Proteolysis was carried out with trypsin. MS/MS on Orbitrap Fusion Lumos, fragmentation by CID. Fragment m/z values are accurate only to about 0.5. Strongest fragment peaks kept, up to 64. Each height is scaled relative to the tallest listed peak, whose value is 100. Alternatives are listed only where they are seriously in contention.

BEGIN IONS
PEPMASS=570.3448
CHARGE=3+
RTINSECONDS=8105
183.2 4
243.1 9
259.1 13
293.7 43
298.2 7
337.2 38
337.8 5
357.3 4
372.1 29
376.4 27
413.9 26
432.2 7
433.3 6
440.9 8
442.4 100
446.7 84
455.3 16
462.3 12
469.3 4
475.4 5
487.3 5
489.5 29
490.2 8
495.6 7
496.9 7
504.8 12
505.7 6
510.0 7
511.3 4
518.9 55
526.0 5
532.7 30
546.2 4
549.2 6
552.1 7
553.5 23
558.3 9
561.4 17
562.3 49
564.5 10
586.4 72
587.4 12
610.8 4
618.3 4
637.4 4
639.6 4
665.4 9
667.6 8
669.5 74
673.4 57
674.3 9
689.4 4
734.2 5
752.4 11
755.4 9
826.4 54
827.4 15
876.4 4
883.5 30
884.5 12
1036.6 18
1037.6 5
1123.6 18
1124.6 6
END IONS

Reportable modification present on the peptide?
Yes, report acetylation on the N-terminus, a TMT 6/10/11-plex tag on K5 and a TMT 6/10/11-plex tag on K11.

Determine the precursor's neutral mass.
1708.013 Da, which is the difference m/z − 1.00728 multiplied by 3.

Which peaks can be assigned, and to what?
442.4 y6^2+, 446.7 y8^3+, 669.5 y8^2+, 586.4 y3, 673.4 y4, 518.9 b7^2+, 826.4 b5, 562.3 b8^2+, 293.7 y3^2+, 337.2 y4^2+, 532.7 y10^3+, 883.5 y6, 489.5 y2, 372.1 b3, 376.4 y1, 413.9 b5^2+, 553.5 b8-H2O^2+, 1036.6 b7, 1123.6 b8, 827.4 b5 M+1, 587.4 y3 M+1, 884.5 y6 M+1, 462.3 b6^2+, 564.5 precursor-H2O^3+, 243.1 b2, 674.3 y4 M+1, 667.6 b10^2+, 510.0 b7-H2O^2+, 1124.6 b8 M+1, 1037.6 b7 M+1, 734.2 y9^2+, 469.3 b4, 610.8 b9^2+

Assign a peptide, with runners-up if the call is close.
[+42.0106]-AEEPK[+229.1629]PISPLK[+229.1629]
ID confidence: secure, 99%

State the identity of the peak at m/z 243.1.
The signal at m/z 243.1 is annotated b2: the first 2 residues (AE), charge 1+.